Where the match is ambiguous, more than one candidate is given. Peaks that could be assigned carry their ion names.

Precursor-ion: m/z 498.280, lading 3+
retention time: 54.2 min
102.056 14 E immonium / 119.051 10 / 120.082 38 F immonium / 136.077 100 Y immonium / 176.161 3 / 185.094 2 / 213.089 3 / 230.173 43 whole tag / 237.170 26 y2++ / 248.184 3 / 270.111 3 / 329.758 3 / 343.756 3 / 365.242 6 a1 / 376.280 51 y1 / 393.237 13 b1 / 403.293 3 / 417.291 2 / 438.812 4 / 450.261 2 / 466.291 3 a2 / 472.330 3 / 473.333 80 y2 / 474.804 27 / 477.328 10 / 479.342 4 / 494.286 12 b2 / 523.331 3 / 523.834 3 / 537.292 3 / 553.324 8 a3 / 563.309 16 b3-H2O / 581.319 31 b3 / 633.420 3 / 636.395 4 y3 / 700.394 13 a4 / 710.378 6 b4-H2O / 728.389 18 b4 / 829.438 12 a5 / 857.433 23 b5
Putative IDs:
- (+229.16)-YTSFEYPK(+229.16) | 0.99
Calculated monoisotopic mass: 1491.8015 Da
Residues the ladder does not order: none

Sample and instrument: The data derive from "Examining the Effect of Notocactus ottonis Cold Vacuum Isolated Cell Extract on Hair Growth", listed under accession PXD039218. The proteins underwent trypsin digestion. Instrument used: Q Exactive. Fragmentation used: HCD.